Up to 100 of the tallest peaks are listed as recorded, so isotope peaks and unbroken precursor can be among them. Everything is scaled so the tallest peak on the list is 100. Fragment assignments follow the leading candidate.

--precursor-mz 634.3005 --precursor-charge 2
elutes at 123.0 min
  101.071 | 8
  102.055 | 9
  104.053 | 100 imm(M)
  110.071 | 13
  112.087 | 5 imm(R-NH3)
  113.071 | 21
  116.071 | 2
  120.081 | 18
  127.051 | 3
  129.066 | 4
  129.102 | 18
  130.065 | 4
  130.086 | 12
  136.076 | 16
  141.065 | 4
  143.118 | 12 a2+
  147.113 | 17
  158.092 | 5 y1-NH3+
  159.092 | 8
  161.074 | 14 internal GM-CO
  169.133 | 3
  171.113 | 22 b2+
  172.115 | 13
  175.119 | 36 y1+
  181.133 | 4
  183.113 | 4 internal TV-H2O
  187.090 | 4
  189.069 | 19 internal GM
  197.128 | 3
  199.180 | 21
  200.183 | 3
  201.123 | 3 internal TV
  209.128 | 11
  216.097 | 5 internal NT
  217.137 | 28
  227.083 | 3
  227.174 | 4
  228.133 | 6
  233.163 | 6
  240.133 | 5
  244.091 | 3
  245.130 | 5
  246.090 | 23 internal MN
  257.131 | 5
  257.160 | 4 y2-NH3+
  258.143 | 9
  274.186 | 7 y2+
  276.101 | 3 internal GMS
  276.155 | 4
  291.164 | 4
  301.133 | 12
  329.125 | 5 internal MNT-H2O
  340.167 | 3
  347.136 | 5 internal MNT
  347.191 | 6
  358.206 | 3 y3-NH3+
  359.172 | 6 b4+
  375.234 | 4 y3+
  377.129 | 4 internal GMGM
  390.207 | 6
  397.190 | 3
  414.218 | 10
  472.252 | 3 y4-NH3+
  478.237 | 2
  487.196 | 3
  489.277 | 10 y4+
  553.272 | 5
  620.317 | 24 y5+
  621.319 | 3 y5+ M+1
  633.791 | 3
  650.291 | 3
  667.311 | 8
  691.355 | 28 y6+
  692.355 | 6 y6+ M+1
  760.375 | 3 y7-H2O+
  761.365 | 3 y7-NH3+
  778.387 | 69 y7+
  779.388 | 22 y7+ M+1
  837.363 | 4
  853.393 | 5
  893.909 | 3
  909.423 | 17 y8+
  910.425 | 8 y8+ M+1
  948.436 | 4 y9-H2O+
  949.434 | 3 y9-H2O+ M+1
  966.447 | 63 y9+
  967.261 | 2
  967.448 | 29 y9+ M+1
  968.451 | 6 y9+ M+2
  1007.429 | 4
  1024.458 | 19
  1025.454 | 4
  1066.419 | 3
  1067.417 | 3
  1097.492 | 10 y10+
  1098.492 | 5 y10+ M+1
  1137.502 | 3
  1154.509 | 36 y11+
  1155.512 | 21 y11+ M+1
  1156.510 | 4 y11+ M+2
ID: IGMGMSAMNTVR
Confidence in the match: 99%
Mods: none; Precursor mass error: -1.4 ppm; Backbone bonds with an ion: 11 of 11; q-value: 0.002; Protein match: N-acetyltransferase YedL (L490_3623, A0ABR4RMM7); Protein positions: 151-162; Protein's organism: Bordetella bronchiseptica; Termini: one end was not made by the enzyme; Order not fixed by the main ion series: none

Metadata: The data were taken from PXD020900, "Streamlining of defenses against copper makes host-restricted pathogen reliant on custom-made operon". The specimen is from Bordetella bronchiseptica. Sample conditions: material: cells; medium: Stainer-Scholte medium. Proteolytic enzyme: trypsin. Instrument: Q Exactive.